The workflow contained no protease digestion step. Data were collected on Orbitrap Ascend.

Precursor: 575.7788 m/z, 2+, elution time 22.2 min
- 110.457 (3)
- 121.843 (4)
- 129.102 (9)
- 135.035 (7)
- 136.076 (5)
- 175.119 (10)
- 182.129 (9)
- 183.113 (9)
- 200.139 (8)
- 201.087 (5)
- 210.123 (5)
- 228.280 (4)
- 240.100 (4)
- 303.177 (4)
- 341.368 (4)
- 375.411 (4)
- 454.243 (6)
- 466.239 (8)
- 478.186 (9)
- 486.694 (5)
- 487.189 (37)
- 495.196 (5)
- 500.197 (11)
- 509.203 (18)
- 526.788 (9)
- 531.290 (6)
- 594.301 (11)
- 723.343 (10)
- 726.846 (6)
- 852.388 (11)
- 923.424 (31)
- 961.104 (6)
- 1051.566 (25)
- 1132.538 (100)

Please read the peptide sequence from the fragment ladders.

The precursor at m/z 575.7788 with charge 2+ has a neutral mass of 1149.543 Da.

y ladder, read from the C-terminal end, beginning with water plus a proton (19.018):
y1 175.119: +156.101 = R
y2 303.177: +128.058 = Q
y3 466.239: +163.062 = Y
y4 594.301: +128.062 = Q
y5 723.343: +129.042 = E
y6 852.388: +129.045 = E
y7 923.424: +71.036 = A
From the final y ion to the full peptide (MH+): 227.13 = a mass that would fit A + R, or L/I + N, or Q + V

Result: [gap 227.13]AEEQYQR, incomplete where a mass is shown.

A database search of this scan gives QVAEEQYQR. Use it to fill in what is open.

The gap of 227.13 is QV, calculated 227.127.
Total: 1149.541 Da calculated, 1149.543 Da from the precursor.

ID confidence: 99%
Interpreted peaks: 136.076 -> Imm-Y; 175.119 -> y(1); 200.139 -> a(2); 210.123 -> b(2)-H2O; 303.177 -> y(2); 466.239 -> y(3); 594.301 -> y(4); 723.343 -> y(5); 852.388 -> y(6); 923.424 -> y(7)